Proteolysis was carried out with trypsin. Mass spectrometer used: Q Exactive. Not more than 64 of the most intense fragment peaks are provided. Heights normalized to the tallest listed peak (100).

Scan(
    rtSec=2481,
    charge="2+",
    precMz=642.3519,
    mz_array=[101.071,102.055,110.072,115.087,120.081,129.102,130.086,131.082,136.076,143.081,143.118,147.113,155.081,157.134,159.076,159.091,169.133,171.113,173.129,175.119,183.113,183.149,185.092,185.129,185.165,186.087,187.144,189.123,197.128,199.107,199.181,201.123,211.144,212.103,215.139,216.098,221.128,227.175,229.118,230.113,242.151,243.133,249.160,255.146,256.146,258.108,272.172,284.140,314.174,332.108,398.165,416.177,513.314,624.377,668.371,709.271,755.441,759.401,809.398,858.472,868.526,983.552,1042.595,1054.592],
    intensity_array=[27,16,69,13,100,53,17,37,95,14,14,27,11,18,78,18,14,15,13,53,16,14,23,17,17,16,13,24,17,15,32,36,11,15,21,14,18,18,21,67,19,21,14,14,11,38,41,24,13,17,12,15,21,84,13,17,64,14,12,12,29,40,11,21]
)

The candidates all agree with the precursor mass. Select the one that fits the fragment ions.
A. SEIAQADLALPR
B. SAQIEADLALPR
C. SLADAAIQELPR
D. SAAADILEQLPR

It's D: SAAADILEQLPR.

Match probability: 0.99
Identified fragments:
| m/z | ion |
|---|---|
| 175.119 | y1 |
| 272.172 | y2 |
| 513.314 | y4 |
| 755.441 | y6 |
| 868.526 | y7 |
| 983.552 | y8 |
| 1054.592 | y9 |
| 159.076 | b2 |
| 230.113 | b3 |
| 416.177 | b5 |
| 255.146 | y2-NH3 |
| 212.103 | b3-H2O |
| 398.165 | b5-H2O |
| 131.082 | a2 |
| 258.108 | int AAD |
| 101.071 | Imm-Q |
| 102.055 | Imm-E |